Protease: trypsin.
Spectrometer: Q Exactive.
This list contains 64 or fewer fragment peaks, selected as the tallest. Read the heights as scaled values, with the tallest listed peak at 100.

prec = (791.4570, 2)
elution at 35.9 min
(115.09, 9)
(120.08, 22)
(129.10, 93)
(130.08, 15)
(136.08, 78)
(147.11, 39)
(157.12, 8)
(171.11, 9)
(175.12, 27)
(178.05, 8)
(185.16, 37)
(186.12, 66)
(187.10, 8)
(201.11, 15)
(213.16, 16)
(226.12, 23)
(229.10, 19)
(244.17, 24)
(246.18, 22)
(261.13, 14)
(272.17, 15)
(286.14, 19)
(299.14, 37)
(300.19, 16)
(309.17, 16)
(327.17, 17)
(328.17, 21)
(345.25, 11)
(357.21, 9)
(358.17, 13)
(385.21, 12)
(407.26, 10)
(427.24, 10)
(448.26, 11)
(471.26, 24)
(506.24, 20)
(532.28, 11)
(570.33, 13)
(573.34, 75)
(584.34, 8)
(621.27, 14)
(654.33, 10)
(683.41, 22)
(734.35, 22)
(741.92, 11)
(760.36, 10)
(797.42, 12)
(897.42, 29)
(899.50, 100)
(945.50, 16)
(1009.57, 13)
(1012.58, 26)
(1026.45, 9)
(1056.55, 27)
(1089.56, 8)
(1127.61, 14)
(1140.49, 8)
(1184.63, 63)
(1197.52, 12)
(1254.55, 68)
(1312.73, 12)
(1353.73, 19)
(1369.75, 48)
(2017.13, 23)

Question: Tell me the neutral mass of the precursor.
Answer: Subtract 1.00728 from the m/z and multiply the result by 2: 1580.899 Da.

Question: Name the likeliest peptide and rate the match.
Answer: VLGKGDLPTQPMVVK [99%]

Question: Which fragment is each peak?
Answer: 129.10 y1-H2O+, 147.11 y1+, 185.16 a2+, 213.16 b2+, 246.18 y2+, 286.14 internal-GDL, 327.17 internal-PTQ, 328.17 internal-PMV, 345.25 y3+, 358.17 internal-GKGD, 427.24 internal-PMVV, 570.33 b6+, 573.34 y5+, 654.33 internal-PTQPMV, 683.41 b7+, 741.92 y14++, 899.50 y8+, 1009.57 b10+, 1012.58 y9+, 1127.61 y10+, 1184.63 y11+, 1312.73 y12+, 1369.75 y13+

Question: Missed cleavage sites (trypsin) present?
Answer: Missed cleavages: 1; C-terminal to K4.

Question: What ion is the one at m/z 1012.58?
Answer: The identity of the m/z 1012.58 peak is y9+: the last 9 residues (LPTQPMVVK), charge 1+.

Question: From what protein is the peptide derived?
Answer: Large ribosomal subunit protein uL15/eL18 domain-containing protein (LOC112273486, A9U0C6, Physcomitrium patens), residues 109 to 123; the same sequence is also encoded elsewhere (other genes: 3).